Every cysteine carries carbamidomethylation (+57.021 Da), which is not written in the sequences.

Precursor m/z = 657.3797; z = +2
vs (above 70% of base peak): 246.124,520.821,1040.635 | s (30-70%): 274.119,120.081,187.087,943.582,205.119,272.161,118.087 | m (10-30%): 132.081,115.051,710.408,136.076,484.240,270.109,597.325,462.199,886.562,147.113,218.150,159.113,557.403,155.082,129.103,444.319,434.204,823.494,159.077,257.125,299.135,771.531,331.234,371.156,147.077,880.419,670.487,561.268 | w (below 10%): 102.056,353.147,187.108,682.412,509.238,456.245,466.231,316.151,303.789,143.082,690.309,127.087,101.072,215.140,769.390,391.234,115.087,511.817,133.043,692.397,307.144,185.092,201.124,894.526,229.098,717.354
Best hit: SWPGDTIILLAK
ID confidence: firm
Other candidates: none
PTMs: none
Molecular formula: C62H100N14O17
Mass error: +4.4 ppm
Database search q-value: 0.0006
Protein match: Uncharacterized protein LOC116293578 (LOC116293578, A0A6P8HWC7)
Residues: 103-114
Precursor neutral mass: 1312.745 Da
Order not shown by the fragments: S1-W2
Marked peaks:
- 127.087: internal PG-CO
- 129.103: y1-H2O
- 147.113: y1
- 155.082: internal PG
- 201.124: y2-NH3
- 215.140: internal TI
- 218.150: y2
- 246.124: a2
- 270.109: internal PGD
- 274.119: b2
- 331.234: y3
- 371.156: internal PGDT
- 444.319: y4
- 484.240: internal PGDTI
- 511.817: y10-H2O(2+)
- 520.821: y10(2+)
- 557.403: y5
- 597.325: internal PGDTII
- 670.487: y6
- 771.531: y7
- 886.562: y8
- 943.582: y9
- 1040.635: y10

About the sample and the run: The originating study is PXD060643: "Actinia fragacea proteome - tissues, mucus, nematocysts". The origin of the sample is Actinia fragacea. Sample details: extract: SDT buffer protein extract, trypsin digest. Proteolytic enzyme: trypsin. These are HCD spectra acquired on Q Exactive HF.